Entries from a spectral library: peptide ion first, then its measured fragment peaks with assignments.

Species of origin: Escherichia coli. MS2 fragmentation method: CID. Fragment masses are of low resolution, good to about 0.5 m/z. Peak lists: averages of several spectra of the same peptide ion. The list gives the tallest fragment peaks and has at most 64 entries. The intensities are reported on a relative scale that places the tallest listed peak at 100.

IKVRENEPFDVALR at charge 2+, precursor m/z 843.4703
441.20,4 = y4-17 / 458.20,78 = y4 / 459.40,17 = y4 13C / 460.30,3 / 497.40,5 = b4
573.40,3 = y5 / 626.30,7 = b5 / 642.70,3 / 664.30,3 / 673.20,5
693.40,3 / 700.00,6 / 712.50,5 / 723.00,5 = y12(2+) / 723.90,9
740.20,7 / 741.40,4 / 756.80,7 / 758.30,4 / 763.90,4
778.80,7 / 788.10,3 / 791.30,3 / 792.80,4 / 800.00,5
804.90,7 / 812.40,4 / 813.60,9 / 814.70,5 / 817.40,46 = y7
818.40,18 = y7 13C / 819.50,4 / 820.80,3 / 821.60,4 / 822.50,4
824.40,4 / 825.80,10 / 826.40,10 / 827.40,5 / 834.80,19
869.40,25 = b7 / 870.50,10 = b7 13C / 946.40,5 = y8 / 1060.50,9 = y9 / 1061.60,4 = y9 13C
1113.60,3 = b9 / 1114.70,4 / 1132.40,3 / 1171.50,8 = y10-18 / 1172.60,5 = y10-18 13C
1189.40,5 / 1210.70,5 = b10-18 / 1211.60,12 = b10-17 / 1212.70,6 = b10-17 13C / 1228.60,100 = b10
1229.50,66 = b10 13C / 1230.70,20 / 1327.80,4 / 1328.40,4 / 1427.80,4
1485.00,3 / 1511.80,12 = b13 / 1512.80,7 = b13 13C / 1513.80,4
Match probability: 0.99